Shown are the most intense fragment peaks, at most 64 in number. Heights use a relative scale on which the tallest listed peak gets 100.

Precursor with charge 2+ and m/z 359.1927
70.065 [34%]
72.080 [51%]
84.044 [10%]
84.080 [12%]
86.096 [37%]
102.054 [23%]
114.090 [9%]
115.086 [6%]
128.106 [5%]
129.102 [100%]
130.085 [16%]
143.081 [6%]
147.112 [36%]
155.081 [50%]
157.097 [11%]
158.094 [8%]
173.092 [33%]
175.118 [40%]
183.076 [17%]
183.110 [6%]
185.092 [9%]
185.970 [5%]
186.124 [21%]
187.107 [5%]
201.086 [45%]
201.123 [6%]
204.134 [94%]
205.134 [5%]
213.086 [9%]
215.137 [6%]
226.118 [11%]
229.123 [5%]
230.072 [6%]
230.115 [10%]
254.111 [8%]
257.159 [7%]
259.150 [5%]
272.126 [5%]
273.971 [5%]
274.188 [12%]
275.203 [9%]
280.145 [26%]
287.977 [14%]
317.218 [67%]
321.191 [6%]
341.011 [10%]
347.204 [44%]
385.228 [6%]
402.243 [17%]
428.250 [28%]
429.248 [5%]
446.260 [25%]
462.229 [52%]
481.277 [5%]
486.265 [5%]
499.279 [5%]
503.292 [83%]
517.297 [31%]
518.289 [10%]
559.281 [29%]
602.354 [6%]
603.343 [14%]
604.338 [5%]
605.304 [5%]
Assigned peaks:
mz,ion
147.112,y1
204.134,y2
317.218,y3
446.260,y4
517.297,y5
259.150,y5(2+)
201.086,b2
272.126,b3
129.102,y1-H2O
130.085,y1-NH3
186.124,y2-H2O
187.107,y2-NH3
428.250,y4-H2O
183.076,b2-H2O
254.111,b3-H2O
102.054,a1
173.092,a2
84.044,immonium E-H2O
84.080,immonium K-NH3
86.096,immonium L/I
Peptide call: EAAELGK [95%]
Molecular formula: C30H52N8O12; Calculated mass: 716.3705 Da; Bond coverage: 5 of 6; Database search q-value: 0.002; Measured neutral mass: 716.371 Da; Order not fixed by the main ion series: E1-A2

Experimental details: Sample details: organism: Saccharomyces cerevisiae. Digested with trypsin. Note that fragmentation was by HCD.